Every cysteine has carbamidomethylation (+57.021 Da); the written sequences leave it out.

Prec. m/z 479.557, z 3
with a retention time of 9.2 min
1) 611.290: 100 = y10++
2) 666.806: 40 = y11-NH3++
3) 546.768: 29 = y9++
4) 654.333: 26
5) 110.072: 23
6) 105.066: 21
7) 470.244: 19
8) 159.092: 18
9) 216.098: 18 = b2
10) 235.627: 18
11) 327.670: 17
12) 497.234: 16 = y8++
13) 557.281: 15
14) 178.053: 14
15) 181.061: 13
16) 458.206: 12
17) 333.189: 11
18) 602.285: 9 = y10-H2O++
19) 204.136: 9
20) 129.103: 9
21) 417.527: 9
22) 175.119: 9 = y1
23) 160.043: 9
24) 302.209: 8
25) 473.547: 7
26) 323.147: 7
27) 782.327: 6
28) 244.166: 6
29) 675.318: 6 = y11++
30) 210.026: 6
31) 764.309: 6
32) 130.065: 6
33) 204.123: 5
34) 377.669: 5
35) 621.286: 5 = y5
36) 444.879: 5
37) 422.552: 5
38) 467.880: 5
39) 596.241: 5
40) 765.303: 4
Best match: SQEVTRDEESTR - fairly confident
Modified residues: none
Formula: C55H93N19O26
Calculated monoisotopic mass: 1435.6539 Da
Share of listed intensity explained: 41%
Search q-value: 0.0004
Observed mass: 1435.649 Da
Likely also present: ANHEGSWPSHGTR/3 at m/z 479.22, with b3 323.15, y3 333.19, y4 470.24, y5 557.28, b6 596.24, y6 654.33, b7 782.33

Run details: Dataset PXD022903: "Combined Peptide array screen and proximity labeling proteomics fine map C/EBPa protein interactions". Organism: Homo sapiens. Sample details: strain: NB4; material: cells; extract: neutravidin pulldown of biotinylated proteins; method: BioID, label-free DDA, Q Exactive HF-X. The proteins underwent trypsin digestion. Precursors were fragmented using HCD.